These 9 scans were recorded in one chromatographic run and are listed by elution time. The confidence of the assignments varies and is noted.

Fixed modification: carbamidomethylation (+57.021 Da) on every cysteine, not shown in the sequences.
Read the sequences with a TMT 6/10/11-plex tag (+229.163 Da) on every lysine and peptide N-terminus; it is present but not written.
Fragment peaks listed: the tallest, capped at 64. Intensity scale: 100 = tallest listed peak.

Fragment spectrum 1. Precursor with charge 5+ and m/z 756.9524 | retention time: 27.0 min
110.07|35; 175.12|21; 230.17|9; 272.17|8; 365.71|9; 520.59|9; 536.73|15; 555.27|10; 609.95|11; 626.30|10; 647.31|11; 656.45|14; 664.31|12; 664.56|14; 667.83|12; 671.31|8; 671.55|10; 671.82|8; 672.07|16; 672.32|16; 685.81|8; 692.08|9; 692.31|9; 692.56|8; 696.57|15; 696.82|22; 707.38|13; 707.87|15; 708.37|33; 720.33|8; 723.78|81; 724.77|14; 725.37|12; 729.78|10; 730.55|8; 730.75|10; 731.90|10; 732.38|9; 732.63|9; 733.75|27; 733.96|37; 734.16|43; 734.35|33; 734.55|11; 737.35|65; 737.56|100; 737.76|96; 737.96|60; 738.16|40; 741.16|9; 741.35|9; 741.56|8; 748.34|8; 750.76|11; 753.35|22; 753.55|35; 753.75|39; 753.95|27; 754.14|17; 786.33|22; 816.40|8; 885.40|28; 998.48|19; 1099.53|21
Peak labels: {"y1": 175.12, "y4": 555.27, "y5": 626.30, "y6": 786.33, "y7": 885.40, "y8": 998.48, "y9": 1099.53, "y11^2+": 647.31, "b4": 741.35, "b7^2+": 536.73, "b12^3+": 609.95, "b5-98^2+": 365.71, "p-98^5+": 737.35, "p-18^5+": 753.35, "p-17^5+": 753.55, "immonium H": 110.07, "whole tag": 230.17, "p-98^5+ isotope": 737.56, "p-98^5+ 2nd isotope": 737.76, "p-98^5+ 3rd isotope": 737.96, "p-17^5+ isotope": 753.75, "p-17^5+ 2nd isotope": 753.95, "p-17^5+ 3rd isotope": 754.14}
Rank 1: S(+79.97)TRSSEDEKPGDESSQQTGHTIVCAHQDR
Confidence: 0.35
Other possibilities: ST(+79.97)RSSEDEKPGDESSQQTGHTIVCAHQDR (0.20); STRS(+79.97)SEDEKPGDESSQQTGHTIVCAHQDR (0.15); STRSS(+79.97)EDEKPGDESSQQTGHTIVCAHQDR (0.15)
The peaks do not settle the modification site.
Precursor neutral mass: 3779.726 Da

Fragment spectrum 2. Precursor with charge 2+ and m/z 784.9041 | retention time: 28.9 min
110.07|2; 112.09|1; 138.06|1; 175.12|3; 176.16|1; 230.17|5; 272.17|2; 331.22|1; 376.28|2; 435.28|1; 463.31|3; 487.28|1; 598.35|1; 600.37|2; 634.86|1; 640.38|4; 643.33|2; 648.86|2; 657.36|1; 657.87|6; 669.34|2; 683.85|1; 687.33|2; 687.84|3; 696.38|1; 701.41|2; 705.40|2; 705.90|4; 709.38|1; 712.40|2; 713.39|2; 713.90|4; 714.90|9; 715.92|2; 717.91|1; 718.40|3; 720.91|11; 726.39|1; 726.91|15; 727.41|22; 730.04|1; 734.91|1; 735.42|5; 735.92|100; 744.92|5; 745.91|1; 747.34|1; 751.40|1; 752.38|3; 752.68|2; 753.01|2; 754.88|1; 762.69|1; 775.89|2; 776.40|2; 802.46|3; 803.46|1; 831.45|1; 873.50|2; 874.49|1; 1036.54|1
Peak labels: {"y1": 175.12, "y2": 272.17, "y6": 640.38, "b1": 331.22, "b3-98": 487.28, "b6-98": 831.45, "b11-98^2+": 648.86, "p-98^2+": 735.92, "p-18^2+": 775.89, "p-17^2+": 776.40, "whole tag": 230.17}
Rank 1: TS(+79.97)STSRPASLPR
Confidence: 0.35
Other possibilities: TSS(+79.97)TSRPASLPR (0.25); TSSTS(+79.97)RPASLPR (0.20); TSST(+79.97)SRPASLPR (0.05)
The peaks do not settle the modification site.
Precursor neutral mass: 1567.794 Da

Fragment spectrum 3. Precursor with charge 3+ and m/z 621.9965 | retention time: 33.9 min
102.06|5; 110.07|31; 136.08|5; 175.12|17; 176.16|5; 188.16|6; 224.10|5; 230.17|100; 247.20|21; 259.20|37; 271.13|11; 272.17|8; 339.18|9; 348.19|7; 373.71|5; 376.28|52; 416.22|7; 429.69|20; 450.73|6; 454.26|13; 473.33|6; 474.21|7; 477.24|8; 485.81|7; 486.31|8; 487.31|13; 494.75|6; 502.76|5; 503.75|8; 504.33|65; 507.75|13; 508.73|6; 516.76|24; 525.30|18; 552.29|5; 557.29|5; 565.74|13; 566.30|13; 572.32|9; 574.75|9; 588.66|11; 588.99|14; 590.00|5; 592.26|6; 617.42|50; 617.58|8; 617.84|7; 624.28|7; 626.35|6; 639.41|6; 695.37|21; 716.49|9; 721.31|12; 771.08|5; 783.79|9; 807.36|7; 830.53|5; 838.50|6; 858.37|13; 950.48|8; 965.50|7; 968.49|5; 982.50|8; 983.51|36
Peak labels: {"y1": 376.28, "y2": 504.33, "y3": 617.42, "y4": 716.49, "y5": 830.53, "b2": 454.26, "b3": 525.30, "b4": 626.35, "b7^2+": 474.21, "b9^2+": 574.75, "b10^2+": 624.28, "y2-17": 487.31, "b5-98": 695.37, "b5-98^2+": 348.19, "b9-18^2+": 565.74, "immonium H": 110.07, "whole tag": 230.17}
Rank 1: SHATS(+79.97)PGSNVIQK
Confidence: 0.98
Other possibilities: -
Theoretical neutral mass: 1862.9657 Da
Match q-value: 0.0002
Precursor neutral mass: 1862.968 Da

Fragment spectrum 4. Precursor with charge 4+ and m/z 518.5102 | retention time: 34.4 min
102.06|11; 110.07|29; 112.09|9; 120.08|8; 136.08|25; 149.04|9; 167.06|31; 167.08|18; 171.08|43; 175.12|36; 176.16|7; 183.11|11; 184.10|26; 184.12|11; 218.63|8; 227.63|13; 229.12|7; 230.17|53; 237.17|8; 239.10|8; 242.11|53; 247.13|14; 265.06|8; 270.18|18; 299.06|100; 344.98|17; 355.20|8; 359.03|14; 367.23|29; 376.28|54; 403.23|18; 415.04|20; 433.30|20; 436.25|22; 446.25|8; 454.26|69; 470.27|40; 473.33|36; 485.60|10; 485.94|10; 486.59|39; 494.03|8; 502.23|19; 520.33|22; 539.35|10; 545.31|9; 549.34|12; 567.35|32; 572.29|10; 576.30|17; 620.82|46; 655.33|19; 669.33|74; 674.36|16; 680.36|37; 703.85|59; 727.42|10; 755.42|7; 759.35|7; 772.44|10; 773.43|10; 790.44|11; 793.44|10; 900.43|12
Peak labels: {"y1": 175.12, "y3": 403.23, "y8": 900.43, "y10^2+": 572.29, "y11^2+": 620.82, "y13^3+": 502.23, "b1": 367.23, "b1^2+": 184.12, "b2": 454.26, "b2^2+": 227.63, "b3": 567.35, "y12-98^2+": 655.33, "b2-18": 436.25, "b2-18^2+": 218.63, "b3-18": 549.34, "b11-18^2+": 703.85, "a3": 539.35, "immonium E": 102.06, "immonium H": 110.07, "immonium R-17": 112.09, "whole tag": 230.17}
Rank 1: HSLPS(+79.97)PSRPGVEDVER
Confidence: 0.98
Other possibilities: -
Theoretical neutral mass: 2070.0098 Da
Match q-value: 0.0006
Precursor neutral mass: 2070.012 Da

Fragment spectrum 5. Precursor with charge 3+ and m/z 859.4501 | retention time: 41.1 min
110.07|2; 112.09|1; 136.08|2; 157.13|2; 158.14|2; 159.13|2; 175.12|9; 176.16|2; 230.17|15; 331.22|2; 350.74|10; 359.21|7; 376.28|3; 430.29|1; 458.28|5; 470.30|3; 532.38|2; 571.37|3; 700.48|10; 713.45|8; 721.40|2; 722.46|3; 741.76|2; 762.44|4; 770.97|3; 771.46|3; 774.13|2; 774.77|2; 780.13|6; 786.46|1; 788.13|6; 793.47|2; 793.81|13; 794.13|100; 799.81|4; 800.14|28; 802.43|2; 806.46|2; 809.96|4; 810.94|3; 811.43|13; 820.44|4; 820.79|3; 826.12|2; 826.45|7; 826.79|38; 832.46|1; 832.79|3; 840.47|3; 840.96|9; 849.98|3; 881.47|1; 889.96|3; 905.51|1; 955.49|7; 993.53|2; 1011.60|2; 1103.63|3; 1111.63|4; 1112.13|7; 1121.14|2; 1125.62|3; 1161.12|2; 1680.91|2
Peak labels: {"y1": 175.12, "y2": 532.38, "y4": 700.48, "y4^2+": 350.74, "y9^2+": 762.44, "b1": 359.21, "b2": 458.28, "b3": 571.37, "b5": 771.46, "y7-98^2+": 470.30, "y9-98^2+": 713.45, "y10-98^2+": 770.97, "y10-18^2+": 810.94, "y10-17^2+": 811.43, "b6-98": 840.47, "b7-98": 955.49, "b9-98^2+": 721.40, "b11-98^2+": 806.46, "b12-98^2+": 889.96, "a1": 331.22, "a2": 430.29, "p-98^3+": 826.79, "immonium R-17": 112.09, "whole tag": 230.17}
Rank 1: EVIEAS(+79.97)DKEGLS(+79.97)PAKR
Confidence: 0.99
Other possibilities: -
Theoretical neutral mass: 2575.3268 Da
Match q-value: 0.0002
Precursor neutral mass: 2575.328 Da

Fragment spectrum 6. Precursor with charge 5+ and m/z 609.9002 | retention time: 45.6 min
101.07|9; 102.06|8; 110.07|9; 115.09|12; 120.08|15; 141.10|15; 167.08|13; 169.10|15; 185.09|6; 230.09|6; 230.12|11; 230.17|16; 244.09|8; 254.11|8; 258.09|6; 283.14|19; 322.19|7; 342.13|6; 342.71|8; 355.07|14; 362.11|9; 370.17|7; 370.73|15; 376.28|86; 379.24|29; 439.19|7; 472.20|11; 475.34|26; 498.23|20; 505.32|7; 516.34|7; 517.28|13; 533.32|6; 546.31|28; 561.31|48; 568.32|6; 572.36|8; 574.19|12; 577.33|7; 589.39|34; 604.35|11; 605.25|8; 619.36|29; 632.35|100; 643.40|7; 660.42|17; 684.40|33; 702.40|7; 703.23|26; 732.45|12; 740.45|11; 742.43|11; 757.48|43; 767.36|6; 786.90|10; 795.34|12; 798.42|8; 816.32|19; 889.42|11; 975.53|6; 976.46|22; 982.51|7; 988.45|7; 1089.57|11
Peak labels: {"y1": 376.28, "y2": 475.34, "y3": 589.39, "y4": 660.42, "y5": 757.48, "y5^2+": 379.24, "y12^2+": 786.90, "b3": 561.31, "b4": 632.35, "b6": 889.42, "b7": 976.46, "y3-17": 572.36, "y4-17": 643.40, "y5-17": 740.45, "y5-17^2+": 370.73, "a3": 533.32, "a4": 604.35, "int(AP-28)": 141.10, "int(SP-18)": 167.08, "int(AP)": 169.10, "int(SP)": 185.09, "int(PC-28)": 230.09, "int(PC)": 258.09, "int(PAN)": 283.14, "int(PDE)": 342.13, "int(PPS(+79.97))": 362.11, "int(PGSQ)": 370.17, "int(PGSQQ)": 498.23, "int(PPS(+79.97)PD)": 574.19, "int(PPS(+79.97)PDE)": 703.23, "immonium Q": 101.07, "immonium E": 102.06, "whole tag": 230.17}
Rank 1: TTEAPCSPGSQQPPS(+79.97)PDELPANVK
Confidence: 0.80
Other possibilities: TTEAPCSPGS(+79.97)QQPPSPDELPANVK (0.05)
The peaks do not settle the modification site.
Precursor neutral mass: 3044.465 Da

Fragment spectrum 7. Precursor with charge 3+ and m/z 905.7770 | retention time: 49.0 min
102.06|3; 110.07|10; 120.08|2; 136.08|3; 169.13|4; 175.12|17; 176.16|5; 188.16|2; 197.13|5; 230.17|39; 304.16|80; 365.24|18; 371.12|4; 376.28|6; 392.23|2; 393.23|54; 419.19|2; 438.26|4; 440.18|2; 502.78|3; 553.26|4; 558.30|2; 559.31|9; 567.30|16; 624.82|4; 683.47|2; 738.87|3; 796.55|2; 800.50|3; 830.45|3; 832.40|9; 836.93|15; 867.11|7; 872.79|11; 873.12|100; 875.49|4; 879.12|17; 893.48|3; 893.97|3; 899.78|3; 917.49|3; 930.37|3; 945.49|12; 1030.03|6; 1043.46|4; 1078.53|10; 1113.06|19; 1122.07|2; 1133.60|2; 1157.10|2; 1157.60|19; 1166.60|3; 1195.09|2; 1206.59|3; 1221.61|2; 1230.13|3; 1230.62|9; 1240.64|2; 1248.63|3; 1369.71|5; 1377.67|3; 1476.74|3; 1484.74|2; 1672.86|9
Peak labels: {"y1": 175.12, "y2": 304.16, "y3": 419.19, "y5^2+": 438.26, "y6^2+": 502.78, "y7": 1133.60, "y7^2+": 567.30, "y8": 1248.63, "y8^2+": 624.82, "y9": 1377.67, "y10": 1476.74, "y10^2+": 738.87, "y12": 1672.86, "y12^2+": 836.93, "y13^2+": 893.48, "y16^2+": 1030.03, "b1": 393.23, "b6": 930.37, "b7": 1043.46, "b17^2+": 1206.59, "y7-18^2+": 558.30, "y8-18": 1230.62, "y18-98^2+": 1113.06, "b3-98": 559.31, "b6-98": 832.40, "b7-98": 945.49, "b11-98": 1369.71, "b12-98": 1484.74, "b17-98^2+": 1157.60, "a1": 365.24, "p-98^3+": 873.12, "p-18^3+": 899.78, "int(PV-28)": 169.13, "int(PV)": 197.13, "immonium E": 102.06, "immonium Y": 136.08, "whole tag": 230.17}
Rank 1: YPS(+79.97)GSEIPVVEDEEKVDER
Confidence: 0.95
Other possibilities: YPSGS(+79.97)EIPVVEDEEKVDER (0.05)
The peaks do not settle the modification site.
Theoretical neutral mass: 2714.3094 Da
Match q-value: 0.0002
Precursor neutral mass: 2714.309 Da

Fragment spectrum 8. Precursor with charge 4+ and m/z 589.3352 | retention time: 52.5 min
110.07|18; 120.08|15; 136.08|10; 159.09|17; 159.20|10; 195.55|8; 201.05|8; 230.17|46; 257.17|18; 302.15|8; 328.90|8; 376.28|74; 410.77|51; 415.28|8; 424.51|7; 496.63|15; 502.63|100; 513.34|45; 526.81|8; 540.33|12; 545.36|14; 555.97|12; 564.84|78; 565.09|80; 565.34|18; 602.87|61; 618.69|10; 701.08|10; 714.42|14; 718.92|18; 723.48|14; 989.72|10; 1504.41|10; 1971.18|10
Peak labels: {"y1": 376.28, "y2": 513.34, "y2^2+": 257.17, "y4": 723.48, "y5^2+": 410.77, "b3^2+": 415.28, "b5^2+": 545.36, "b6^2+": 602.87, "y7-98^2+": 526.81, "b8-98^2+": 718.92, "p-98^4+": 564.84, "immonium H": 110.07, "immonium F": 120.08, "immonium Y": 136.08, "whole tag": 230.17, "p-98^4+ isotope": 565.09}
Rank 1: LKELFDYS(+79.97)PPLHK
Confidence: 0.99
Other possibilities: -
Theoretical neutral mass: 2353.3056 Da
Precursor neutral mass: 2353.312 Da

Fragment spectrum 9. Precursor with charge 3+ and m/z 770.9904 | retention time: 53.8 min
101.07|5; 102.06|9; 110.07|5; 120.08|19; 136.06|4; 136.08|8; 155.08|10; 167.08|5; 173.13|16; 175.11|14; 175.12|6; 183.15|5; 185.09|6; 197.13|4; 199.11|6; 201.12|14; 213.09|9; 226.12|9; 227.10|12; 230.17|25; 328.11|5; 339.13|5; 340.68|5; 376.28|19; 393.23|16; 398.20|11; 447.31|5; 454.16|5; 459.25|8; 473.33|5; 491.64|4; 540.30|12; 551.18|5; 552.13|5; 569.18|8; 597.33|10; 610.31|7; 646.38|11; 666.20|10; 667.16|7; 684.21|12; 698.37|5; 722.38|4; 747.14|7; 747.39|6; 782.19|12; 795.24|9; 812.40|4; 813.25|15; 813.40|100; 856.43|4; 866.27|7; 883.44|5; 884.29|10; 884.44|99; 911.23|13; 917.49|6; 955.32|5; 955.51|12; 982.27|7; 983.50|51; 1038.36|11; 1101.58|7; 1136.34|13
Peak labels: {"y2": 175.11, "b1": 393.23, "b2": 540.30, "b3": 597.33, "b4": 698.37, "b5": 813.40, "b6": 884.44, "b7": 983.50, "a7": 955.51, "int(TV-28)": 173.13, "int(PD-28)": 185.09, "int(VP)": 197.13, "int(TV)": 201.12, "int(PD)": 213.09, "int(PDGS(+79.97)D)": 552.13, "int(PDGS(+79.97)DD)": 667.16, "immonium E": 102.06, "immonium F": 120.08, "immonium Y": 136.08, "whole tag": 230.17}
Rank 1: YFGTDAVPDGS(+79.97)DDDEAATVG
Confidence: 0.70
Other possibilities: YFGTDAVPDGSDDDEAAT(+79.97)VG (0.20)
The peaks do not settle the modification site.
Precursor neutral mass: 2309.949 Da

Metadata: Sample organism: Mus musculus. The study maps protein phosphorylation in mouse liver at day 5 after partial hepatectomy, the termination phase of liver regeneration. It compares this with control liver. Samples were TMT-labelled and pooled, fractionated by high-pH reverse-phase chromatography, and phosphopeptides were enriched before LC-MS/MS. Liver lysed in 8 M urea, reduced, alkylated and trypsin-digested. Peptides TMT-labelled and pooled, fractionated by high-pH reverse-phase HPLC into 12 fractions, IMAC phosphopeptide enrichment, then LC-MS/MS on a Q Exactive Plus. Sample details: material: liver; extract: phosphopeptides (IMAC enrichment). Enzyme used for proteolysis: trypsin. Mass spectrometer Q Exactive Plus, fragmentation HCD.